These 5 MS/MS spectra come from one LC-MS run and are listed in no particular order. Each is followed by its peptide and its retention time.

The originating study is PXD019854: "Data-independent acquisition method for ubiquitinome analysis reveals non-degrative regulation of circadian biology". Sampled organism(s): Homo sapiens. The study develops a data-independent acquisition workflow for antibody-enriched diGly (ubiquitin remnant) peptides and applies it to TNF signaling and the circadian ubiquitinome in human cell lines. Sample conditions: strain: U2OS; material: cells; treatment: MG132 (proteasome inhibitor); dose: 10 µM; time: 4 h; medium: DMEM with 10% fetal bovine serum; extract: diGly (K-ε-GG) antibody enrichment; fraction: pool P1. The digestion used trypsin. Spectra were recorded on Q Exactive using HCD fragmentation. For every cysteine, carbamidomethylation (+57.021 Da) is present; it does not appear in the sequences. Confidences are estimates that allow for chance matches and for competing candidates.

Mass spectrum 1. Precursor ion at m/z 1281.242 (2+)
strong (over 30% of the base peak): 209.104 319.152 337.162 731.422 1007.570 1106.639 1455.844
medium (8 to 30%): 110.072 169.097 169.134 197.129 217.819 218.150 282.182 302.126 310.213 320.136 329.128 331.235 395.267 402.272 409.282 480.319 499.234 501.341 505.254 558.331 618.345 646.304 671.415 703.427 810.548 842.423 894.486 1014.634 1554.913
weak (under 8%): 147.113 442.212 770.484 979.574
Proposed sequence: HAQPALLYLVPACIGFPVLVALAK
Match confidence: firm
Peak labels: imm(H) at 110.072 | y1 at 147.113 | PA internal at 169.097 | VP-CO internal at 169.134 | VP internal at 197.129 | b2 at 209.104 | y2 at 218.150 | PAL internal at 282.182 | LVP internal at 310.213 | b3-H2O at 319.152 | b3-NH3 at 320.136 | PAC internal at 329.128 | y3 at 331.235 | b3 at 337.162 | PALL internal at 395.267 | y4 at 402.272 | PVLV internal at 409.282 | PACI internal at 442.212 | PVLVA internal at 480.319 | PACIG internal at 499.234 | y5 at 501.341 | b5 at 505.254 | PALLY internal at 558.331 | PACIGF internal at 646.304 | PALLYL internal at 671.415 | a7 at 703.427 | b7 at 731.422 | y8 at 810.548 | b8 at 894.486 | a9 at 979.574 | b9 at 1007.570 | y10 at 1014.634 | b10 at 1106.639 | y14 at 1455.844 | y15 at 1554.913
Retention time: 111.2 min

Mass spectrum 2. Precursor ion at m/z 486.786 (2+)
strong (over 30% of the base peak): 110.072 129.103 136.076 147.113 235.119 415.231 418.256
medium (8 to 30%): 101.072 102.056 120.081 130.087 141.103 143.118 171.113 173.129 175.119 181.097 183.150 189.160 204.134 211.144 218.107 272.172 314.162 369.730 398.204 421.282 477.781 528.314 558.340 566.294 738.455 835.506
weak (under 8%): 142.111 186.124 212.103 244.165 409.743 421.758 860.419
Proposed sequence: HPPLLPNGK
Match confidence: firm
Peak labels: imm(H) at 110.072 | y1-H2O at 129.103 | y1-NH3 at 130.087 | y1 at 147.113 | PL-CO internal at 183.150 | y2-H2O at 186.124 | y2 at 204.134 | PL internal at 211.144 | PN internal at 212.103 | b2 at 235.119 | b3-H2O at 314.162 | y7++ at 369.730 | y4-NH3 at 398.204 | y8-NH3++ at 409.743 | y4 at 415.231 | y8++ at 418.256 | PPLL internal at 421.282 | precursor-H2O++ at 477.781 | y5 at 528.314 | b5 at 558.340 | y7 at 738.455 | y8 at 835.506
Retention time: 31.7 min

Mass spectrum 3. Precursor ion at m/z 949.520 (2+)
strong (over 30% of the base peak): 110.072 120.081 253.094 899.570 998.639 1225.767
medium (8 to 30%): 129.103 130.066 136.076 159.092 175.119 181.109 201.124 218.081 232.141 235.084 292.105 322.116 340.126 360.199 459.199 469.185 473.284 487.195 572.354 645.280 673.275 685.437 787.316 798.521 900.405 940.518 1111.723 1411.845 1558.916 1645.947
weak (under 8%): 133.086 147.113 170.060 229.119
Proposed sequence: HDSFWNLVTILVLQGR
Match confidence: firm
Peak labels: imm(H) at 110.072 | imm(F) at 120.081 | imm(W) at 159.092 | y1 at 175.119 | VT internal at 201.124 | y2 at 232.141 | b2-H2O at 235.084 | b2 at 253.094 | b3-H2O at 322.116 | b3 at 340.126 | y3 at 360.199 | a4 at 459.199 | b4-H2O at 469.185 | y4 at 473.284 | b4 at 487.195 | y5 at 572.354 | a5 at 645.280 | b5 at 673.275 | y6 at 685.437 | b6 at 787.316 | y7 at 798.521 | y8 at 899.570 | b7 at 900.405 | precursor-H2O++ at 940.518 | y9 at 998.639 | y10 at 1111.723 | y11 at 1225.767 | y12 at 1411.845 | y13 at 1558.916 | y14 at 1645.947
Retention time: 107.6 min

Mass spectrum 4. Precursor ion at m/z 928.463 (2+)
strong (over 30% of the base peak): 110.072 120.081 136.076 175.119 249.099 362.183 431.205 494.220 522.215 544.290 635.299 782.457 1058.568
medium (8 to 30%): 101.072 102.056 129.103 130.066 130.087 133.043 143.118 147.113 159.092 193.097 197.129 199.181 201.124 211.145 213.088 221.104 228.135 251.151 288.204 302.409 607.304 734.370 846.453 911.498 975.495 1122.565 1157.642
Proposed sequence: [Gln->pyro-Glu]-QHLCLVFEPLSM[Oxidation]NLR
Match confidence: firm
Peak labels: imm(Q) at 101.072 | imm(E) at 102.056 | imm(H) at 110.072 | imm(F) at 120.081 | imm(C(cam)) at 133.043 | y1 at 175.119 | LS internal at 201.124 | PL internal at 211.145 | a2 at 221.104 | NL internal at 228.135 | b2 at 249.099 | HL internal at 251.151 | y2 at 288.204 | b3 at 362.183 | a4 at 494.220 | b4 at 522.215 | a5 at 607.304 | b5 at 635.299 | b6 at 734.370 | y7-CH4SO at 782.457 | y7 at 846.453 | y8-CH4SO at 911.498 | y8 at 975.495 | y9-CH4SO at 1058.568 | y9 at 1122.565 | y10-CH4SO at 1157.642
Retention time: 90.4 min

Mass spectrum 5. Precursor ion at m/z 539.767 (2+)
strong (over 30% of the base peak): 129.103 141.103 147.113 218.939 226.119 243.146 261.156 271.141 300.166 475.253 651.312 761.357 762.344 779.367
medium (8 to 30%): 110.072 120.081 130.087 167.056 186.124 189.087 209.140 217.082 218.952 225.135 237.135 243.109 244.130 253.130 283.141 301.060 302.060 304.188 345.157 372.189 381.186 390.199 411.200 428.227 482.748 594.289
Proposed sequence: GK[GG]QGGFENK
Match confidence: firm
Peak labels: imm(F) at 120.081 | y1-H2O at 129.103 | y1-NH3 at 130.087 | y1 at 147.113 | QGG internal at 243.109 | y2-H2O at 243.146 | y2-NH3 at 244.130 | y2 at 261.156 | b2-NH3 at 283.141 | b2 at 300.166 | y3-H2O at 372.189 | y7-H2O++ at 381.186 | y3 at 390.199 | b3-NH3 at 411.200 | b3 at 428.227 | y5 at 594.289 | y6 at 651.312 | y7-H2O at 761.357 | y7-NH3 at 762.344 | y7 at 779.367
Retention time: 11.3 min